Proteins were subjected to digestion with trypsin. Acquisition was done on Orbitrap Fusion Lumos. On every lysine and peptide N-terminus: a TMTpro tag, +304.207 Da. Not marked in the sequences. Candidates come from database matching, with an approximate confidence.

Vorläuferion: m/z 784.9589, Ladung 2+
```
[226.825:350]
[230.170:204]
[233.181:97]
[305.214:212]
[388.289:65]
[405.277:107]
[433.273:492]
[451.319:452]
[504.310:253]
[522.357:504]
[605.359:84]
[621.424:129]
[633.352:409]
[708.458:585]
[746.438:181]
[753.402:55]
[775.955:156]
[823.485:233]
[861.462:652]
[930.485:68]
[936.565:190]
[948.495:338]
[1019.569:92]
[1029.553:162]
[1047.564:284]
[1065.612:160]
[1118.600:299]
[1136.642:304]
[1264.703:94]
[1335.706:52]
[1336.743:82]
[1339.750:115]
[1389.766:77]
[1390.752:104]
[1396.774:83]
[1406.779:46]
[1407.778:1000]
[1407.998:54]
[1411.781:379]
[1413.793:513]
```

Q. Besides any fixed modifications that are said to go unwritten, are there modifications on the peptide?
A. No, none to report.

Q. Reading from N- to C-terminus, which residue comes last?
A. Lysine, written K.

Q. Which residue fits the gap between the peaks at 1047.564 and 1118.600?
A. A difference of 71.036 is observed; it matches alanine (A), residue mass 71.037.

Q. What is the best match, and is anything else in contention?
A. QAELDSVAK
Probability: 0.99

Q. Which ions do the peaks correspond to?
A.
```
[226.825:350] [?]
[230.170:204] [?]
[233.181:97] [?]
[305.214:212] [intact tag]
[388.289:65] [?]
[405.277:107] [a1]
[433.273:492] [b1]
[451.319:452] [y1]
[504.310:253] [b2]
[522.357:504] [y2]
[605.359:84] [a3]
[621.424:129] [y3]
[633.352:409] [b3]
[708.458:585] [y4]
[746.438:181] [b4]
[753.402:55] [?]
[775.955:156] [precursor-H2O++]
[823.485:233] [y5]
[861.462:652] [b5]
[930.485:68] [b6-H2O]
[936.565:190] [y6]
[948.495:338] [b6]
[1019.569:92] [a7]
[1029.553:162] [b7-H2O]
[1047.564:284] [b7]
[1065.612:160] [y7]
[1118.600:299] [b8]
[1136.642:304] [y8]
[1264.703:94] [?]
[1335.706:52] [?]
[1336.743:82] [?]
[1339.750:115] [?]
[1389.766:77] [?]
[1390.752:104] [?]
[1396.774:83] [?]
[1406.779:46] [?]
[1407.778:1000] [?]
[1407.998:54] [?]
[1411.781:379] [?]
[1413.793:513] [?]
```

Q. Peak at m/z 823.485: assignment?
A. You are looking at y5 at m/z 823.485, which corresponds to the last 5 residues (DSVAK), charge 1+.

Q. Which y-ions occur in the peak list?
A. y1, y2, y3, y4, y5, y6, y7 and y8.